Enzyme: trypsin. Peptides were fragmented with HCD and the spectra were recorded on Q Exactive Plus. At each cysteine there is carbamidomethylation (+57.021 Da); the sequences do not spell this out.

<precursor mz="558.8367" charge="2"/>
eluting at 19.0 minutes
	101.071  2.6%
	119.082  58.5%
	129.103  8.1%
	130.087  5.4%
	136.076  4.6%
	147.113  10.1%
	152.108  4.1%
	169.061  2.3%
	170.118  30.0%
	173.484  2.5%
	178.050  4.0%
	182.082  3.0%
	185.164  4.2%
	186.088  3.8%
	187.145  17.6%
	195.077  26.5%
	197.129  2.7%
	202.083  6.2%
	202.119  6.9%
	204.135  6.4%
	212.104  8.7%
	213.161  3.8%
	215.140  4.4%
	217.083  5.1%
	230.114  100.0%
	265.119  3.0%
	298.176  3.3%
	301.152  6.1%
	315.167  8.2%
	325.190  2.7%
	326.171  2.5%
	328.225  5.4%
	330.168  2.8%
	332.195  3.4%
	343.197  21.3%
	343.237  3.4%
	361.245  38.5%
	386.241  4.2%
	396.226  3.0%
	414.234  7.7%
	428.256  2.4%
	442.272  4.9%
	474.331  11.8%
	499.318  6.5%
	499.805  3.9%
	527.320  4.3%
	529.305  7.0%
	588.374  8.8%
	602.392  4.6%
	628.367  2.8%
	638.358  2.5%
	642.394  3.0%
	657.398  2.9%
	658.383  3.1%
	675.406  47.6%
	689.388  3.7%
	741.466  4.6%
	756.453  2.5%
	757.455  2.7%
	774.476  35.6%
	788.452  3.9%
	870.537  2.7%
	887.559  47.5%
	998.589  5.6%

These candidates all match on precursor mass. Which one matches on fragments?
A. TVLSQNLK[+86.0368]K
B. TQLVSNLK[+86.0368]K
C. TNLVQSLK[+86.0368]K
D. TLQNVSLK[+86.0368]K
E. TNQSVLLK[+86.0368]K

B fits best. Compare the matched b and y ions: 5 for A, 11 for B, 4 for C, 6 for D and 3 for E.

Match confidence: 90%
Fragment matches:
147.113 y_1
361.245 y_2
474.331 y_3
588.374 y_4
675.406 y_5
774.476 y_6
887.559 y_7
230.114 b_2
343.197 b_3
442.272 b_4
529.305 b_5
129.103 y_1-H2O
130.087 y_1-NH3
343.237 y_2-H2O
657.398 y_5-H2O
658.383 y_5-NH3
757.455 y_6-NH3
870.537 y_7-NH3
998.589 y_8-NH3
499.805 y_8-NH3²⁺
212.104 b_2-H2O
325.190 b_3-H2O
326.171 b_3-NH3
202.119 a_2
185.164 int(LV-CO)
202.083 int(SN)
213.161 int(LV)
301.152 int(VSN)
315.167 int(SNL)
328.225 int(LK[+86.0368])
414.234 int(LVSN)
428.256 int(QLVS)
101.071 imm(Q)